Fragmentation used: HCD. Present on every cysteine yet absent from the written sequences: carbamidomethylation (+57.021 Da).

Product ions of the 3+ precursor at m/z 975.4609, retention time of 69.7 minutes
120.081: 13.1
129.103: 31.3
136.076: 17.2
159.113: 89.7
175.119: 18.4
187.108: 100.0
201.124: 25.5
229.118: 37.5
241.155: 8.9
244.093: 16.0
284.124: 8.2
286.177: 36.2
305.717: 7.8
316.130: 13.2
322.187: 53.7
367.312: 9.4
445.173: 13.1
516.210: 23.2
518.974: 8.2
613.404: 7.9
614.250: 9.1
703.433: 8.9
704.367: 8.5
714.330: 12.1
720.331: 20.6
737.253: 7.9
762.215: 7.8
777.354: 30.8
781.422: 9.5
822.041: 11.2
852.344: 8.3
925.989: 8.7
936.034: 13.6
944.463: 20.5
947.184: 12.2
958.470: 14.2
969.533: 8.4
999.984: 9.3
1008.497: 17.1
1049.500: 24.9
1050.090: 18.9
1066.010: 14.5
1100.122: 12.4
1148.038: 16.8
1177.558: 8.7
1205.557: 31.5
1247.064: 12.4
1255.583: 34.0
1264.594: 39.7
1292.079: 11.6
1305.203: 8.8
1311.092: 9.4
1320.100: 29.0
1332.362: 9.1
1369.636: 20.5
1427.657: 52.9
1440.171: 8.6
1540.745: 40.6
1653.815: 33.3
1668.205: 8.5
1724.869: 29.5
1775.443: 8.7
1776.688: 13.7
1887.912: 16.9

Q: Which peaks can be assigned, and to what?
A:
ion	m/z
y1	175.119
y2	322.187
y6	720.331
y7	777.354
y10	1049.500
y11	1177.558
y12	1264.594
y13	1427.657
y13^2	714.330
y14	1540.745
y15	1653.815
y16	1724.869
y17	1887.912
y17^2	944.463
y18^2	1008.497
y19^2	1066.010
y22^2	1255.583
y23^2	1320.100
y24^2	1369.636
b2	187.108
b3	286.177
y18-NH3^2	999.984
y22-NH3^2	1247.064
y23-H2O^2	1311.092
a2	159.113
int VE-CO	201.124
int VE	229.118
int DQ	244.093
int PGE	284.124
F immonium	120.081
Y immonium	136.076

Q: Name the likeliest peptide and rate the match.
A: SVVETDYDQYALLYSQGSKGPGEDFR (prob. 99%)

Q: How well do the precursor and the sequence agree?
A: Theory gives m/z 975.4577; the error is then +3.3 ppm.